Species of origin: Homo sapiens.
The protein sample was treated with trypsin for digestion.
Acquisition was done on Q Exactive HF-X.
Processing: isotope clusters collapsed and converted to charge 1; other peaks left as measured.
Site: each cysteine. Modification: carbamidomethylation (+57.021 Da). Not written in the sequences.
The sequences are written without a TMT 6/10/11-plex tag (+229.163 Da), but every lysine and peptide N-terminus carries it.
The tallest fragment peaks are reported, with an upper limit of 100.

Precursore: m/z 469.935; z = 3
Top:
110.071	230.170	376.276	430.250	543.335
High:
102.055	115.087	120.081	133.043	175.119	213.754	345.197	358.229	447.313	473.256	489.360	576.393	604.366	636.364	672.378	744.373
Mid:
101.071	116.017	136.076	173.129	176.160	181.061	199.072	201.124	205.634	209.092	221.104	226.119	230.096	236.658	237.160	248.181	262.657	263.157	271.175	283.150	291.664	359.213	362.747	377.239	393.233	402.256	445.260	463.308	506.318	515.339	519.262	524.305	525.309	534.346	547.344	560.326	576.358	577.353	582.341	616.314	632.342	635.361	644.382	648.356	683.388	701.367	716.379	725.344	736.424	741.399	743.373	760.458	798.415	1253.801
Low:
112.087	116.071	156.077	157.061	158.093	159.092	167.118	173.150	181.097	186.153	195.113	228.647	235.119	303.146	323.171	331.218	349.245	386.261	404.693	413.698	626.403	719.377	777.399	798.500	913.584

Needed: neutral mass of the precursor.
1406.783 Da, i.e. (m/z − 1.00728) × 3.

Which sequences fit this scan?
EALECSLK
Probability correct: 0.99

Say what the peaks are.
102.055 (immonium E) | 133.043 (immonium C(cam)) | 230.170 (intact tag) | 331.218 (a1) | 359.213 (b1) | 376.276 (y1) | 402.256 (a2) | 430.250 (b2) | 489.360 (y2) | 515.339 (a3) | 543.335 (b3) | 576.393 (y3) | 644.382 (a4) | 672.378 (b4) | 736.424 (y4)

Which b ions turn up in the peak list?
b1, b2, b3 and b4.

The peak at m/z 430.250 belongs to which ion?
The peak at m/z 430.250 is the ion b2, which here means the first 2 residues (EA), charge 1+.

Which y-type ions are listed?
y1, y2, y3 and y4.

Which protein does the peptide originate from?
Endoplasmic reticulum transmembrane helix translocase (ATP13A1, Q9HD20), residues 707 to 714.